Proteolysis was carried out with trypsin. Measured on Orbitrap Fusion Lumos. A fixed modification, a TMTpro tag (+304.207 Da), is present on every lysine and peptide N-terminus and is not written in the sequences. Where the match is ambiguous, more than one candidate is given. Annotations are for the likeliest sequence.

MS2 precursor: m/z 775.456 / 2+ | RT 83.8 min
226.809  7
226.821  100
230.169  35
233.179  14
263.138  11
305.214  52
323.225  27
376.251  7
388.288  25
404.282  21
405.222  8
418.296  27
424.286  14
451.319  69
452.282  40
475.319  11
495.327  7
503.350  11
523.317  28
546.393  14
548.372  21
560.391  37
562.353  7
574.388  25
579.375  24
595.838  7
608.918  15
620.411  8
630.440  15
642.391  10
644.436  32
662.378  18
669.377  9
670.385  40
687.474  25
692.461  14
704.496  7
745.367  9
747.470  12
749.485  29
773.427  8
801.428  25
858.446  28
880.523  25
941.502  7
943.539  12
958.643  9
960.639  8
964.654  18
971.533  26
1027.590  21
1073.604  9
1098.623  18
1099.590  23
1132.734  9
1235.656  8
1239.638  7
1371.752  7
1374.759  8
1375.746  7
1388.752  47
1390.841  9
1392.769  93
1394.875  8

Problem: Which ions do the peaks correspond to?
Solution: y1 +K (451.32) | y2 +Q (579.38) | y3 +L (692.46) | y4 +G (749.49) | y5 +M (880.52) | y6 +F (1027.59) | y7 +A (1098.62) | b1 +F (452.28) | b2 +A (523.32) | b3 +F (670.39) | b4 +M (801.43) | b5 +G (858.45) | b6 +L (971.53) | b7 +Q (1099.59) | y2-NH3 (562.35) | a1 (424.29) | a2 (495.33) | a3 (642.39) | a4 (773.43) | a6 (943.54) | tag ion (305.21)

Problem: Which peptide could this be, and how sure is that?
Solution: FAFMGLQK [99%]

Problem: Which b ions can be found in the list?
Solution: b1, b2, b3, b4, b5, b6 and b7.

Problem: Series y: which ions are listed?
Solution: y1, y2, y3, y4, y5, y6 and y7.

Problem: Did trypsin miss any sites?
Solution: Missed cleavages: none.

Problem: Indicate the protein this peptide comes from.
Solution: Chromosome partitioning protein parA (parA, Q6MND2), residues 212 to 219.